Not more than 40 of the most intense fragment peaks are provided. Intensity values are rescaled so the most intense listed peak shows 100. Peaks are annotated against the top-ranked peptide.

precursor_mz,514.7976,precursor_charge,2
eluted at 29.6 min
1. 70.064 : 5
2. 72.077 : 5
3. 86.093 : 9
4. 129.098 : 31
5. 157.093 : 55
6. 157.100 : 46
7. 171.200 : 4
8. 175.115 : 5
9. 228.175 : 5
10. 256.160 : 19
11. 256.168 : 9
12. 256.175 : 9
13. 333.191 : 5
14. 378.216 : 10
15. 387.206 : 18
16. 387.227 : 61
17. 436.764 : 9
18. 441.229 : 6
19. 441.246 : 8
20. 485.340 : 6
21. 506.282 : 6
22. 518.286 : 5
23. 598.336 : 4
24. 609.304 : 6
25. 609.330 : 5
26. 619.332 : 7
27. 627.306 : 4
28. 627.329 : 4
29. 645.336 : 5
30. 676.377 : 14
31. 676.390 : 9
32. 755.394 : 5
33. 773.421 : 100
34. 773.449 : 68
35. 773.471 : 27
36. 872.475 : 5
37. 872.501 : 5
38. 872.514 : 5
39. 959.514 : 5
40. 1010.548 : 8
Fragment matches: y2 +WK (333.191), y6 (676.377), y7 +P (773.421), y8 +V (872.501), b1 +[Carbamyl]-I (157.100), b2 +V (256.168), y7-18(2+) (378.216), a2 (228.175), prec-17(2+) (506.282), PGTGK internal (441.246), PGTGKW internal (627.329), P immonium (70.064)
Possible peptides:
- [Carbamyl]-IVPGTGKWK [high]
Modifications: carbamylation on the N-terminus
Theoretical neutral mass: 1027.5815 Da
Cleavages seen: 4 of 8
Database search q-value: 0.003
From protein: Small ribosomal subunit protein uS9 (rpsI, A0A927GNM4)
Protein positions: 65-73
Taxon: Streptomyces globisporus
Order taken from the database: G4-K7, W8-K9

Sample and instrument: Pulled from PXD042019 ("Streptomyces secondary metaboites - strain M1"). This sample is of Streptomyces globisporus origin. Experimental condition: strain: M1 (rhizosphere isolate); material: mycelium (intracellular proteins); time: 3 days; extract: tryptic/Lys-C peptides of TCA-precipitated protein. Protease for the digest: trypsin. Measurements were performed with TripleTOF 5600 as the instrument.